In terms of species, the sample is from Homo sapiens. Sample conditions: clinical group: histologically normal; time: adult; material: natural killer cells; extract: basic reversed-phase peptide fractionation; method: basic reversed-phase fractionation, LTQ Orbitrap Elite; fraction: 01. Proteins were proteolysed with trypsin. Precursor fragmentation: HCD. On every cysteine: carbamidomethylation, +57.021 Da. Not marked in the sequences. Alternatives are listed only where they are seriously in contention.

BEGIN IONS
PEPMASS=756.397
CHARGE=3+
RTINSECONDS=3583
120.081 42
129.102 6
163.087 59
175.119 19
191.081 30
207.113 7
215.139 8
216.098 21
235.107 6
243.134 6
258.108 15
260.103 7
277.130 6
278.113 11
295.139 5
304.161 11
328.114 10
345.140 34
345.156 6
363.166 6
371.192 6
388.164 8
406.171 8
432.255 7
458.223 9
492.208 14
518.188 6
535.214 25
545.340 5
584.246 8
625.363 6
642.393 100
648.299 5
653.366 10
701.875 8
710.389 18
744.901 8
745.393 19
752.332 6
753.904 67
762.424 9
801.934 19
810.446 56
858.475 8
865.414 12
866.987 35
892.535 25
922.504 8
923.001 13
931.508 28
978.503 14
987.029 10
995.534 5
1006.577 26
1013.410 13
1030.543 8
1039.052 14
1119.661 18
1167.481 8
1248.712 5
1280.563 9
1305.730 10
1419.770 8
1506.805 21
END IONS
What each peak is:
- imm F, 120.08
- a1, 163.09
- y1, 175.12
- b1, 191.08
- int. EL-CO, 215.14
- int. SQ, 216.10
- int. EL, 243.13
- int. QE, 258.11
- b2-H2O, 260.10
- b2, 278.11
- y2, 304.16
- int. SQE, 345.14
- int. QEL, 371.19
- b3-H2O, 388.16
- b3, 406.17
- y3, 432.26
- int. SQEL, 458.22
- b4-NH3, 518.19
- b4, 535.21
- y4, 545.34
- y5-NH3, 625.36
- y5, 642.39
- b5, 648.30
- y11++, 653.37
- y12-NH3++, 701.88
- y12++, 710.39
- y13-H2O++, 744.90
- y13-NH3++, 745.39
- y13++, 753.90
- y14-NH3++, 801.93
- y14++, 810.45
- y15-NH3++, 858.48
- y15++, 866.99
- y7, 892.54
- y16-H2O++, 922.50
- y16-NH3++, 923.00
- y16++, 931.51
- y17-NH3++, 987.03
- y17++, 995.53
- y8, 1006.58
- y18-NH3++, 1030.54
- y18++, 1039.05
- y9, 1119.66
- y10, 1248.71
- y11, 1305.73
- y12, 1419.77
- y13, 1506.81
Rank 1: [Carbamyl]-FSQELLSNGELNHLPLKER
Confidence: confident, 99%
Formula: C99H159N29O32
Monoisotopic mass: 2266.1706 Da
Intensity explained: 86%
Source protein: Nucleolar transcription factor 1 (UBTF, P17480)
Protein's organism: Homo sapiens
Order taken from the database: H13-L14